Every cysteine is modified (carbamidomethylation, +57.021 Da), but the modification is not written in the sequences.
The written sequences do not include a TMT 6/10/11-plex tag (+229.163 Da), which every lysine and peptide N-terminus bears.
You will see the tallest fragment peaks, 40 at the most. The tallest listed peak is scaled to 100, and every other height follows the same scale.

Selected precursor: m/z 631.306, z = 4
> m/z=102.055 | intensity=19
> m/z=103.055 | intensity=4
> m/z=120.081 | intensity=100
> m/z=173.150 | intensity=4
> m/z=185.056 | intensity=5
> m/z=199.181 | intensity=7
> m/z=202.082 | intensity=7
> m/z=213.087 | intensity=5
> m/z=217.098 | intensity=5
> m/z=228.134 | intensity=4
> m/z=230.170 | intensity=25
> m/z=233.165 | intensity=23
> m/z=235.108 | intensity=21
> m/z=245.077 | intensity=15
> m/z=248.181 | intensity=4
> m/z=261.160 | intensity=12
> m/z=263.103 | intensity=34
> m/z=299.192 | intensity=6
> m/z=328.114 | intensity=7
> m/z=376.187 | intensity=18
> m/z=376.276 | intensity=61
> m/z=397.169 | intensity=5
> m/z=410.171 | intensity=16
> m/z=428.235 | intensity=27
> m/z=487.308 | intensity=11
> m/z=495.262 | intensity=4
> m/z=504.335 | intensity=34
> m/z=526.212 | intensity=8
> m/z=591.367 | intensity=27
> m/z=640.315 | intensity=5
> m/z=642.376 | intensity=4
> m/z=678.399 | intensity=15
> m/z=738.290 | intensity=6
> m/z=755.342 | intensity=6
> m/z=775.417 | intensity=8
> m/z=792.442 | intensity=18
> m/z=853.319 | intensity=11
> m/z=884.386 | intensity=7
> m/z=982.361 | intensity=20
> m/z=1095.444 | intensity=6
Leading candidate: S(+79.97)EPDDELLFDFLNSSQK [0.99]
Modified residues: phosphorylation on S1; Molecular formula: C103[13C]8H171N22[15N]2O40P; Share of listed intensity explained: 93%; From protein: Golgin subfamily A member 5 (GOLGA5, Q8TBA6); Position in protein: 116-132; Taxon: Homo sapiens; Precursor neutral mass: 2521.195 Da; Order not fixed by the main ion series: P3-D4, L8-L12
Fragment matches:
102.06: E immonium
120.08: F immonium
202.08: NS internal
213.09: PD internal
228.13: LN internal
230.17: tag ion
233.17: LF-CO internal
235.11: FD-CO internal
245.08: DE internal
261.16: LF internal
263.10: FD internal
328.11: PDD internal
376.19: LFD internal
376.28: y1
397.17: b1
410.17: FDF internal
428.24: b2-H3PO4
487.31: y2-NH3
504.34: y2
526.21: b2
591.37: y3
640.32: b4-H3PO4
678.40: y4
738.29: b4
755.34: b5-H3PO4
775.42: y5-NH3
792.44: y5
853.32: b5
884.39: b6-H3PO4
982.36: b6
1095.44: b7

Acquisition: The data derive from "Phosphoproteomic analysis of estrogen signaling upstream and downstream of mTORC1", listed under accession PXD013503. Taxon: Homo sapiens. Sample details: strain: MCF-7; material: cells; mixed conditions: estrogen; estrogen plus rapamycin. Tandem mass spectra were obtained on Q Exactive.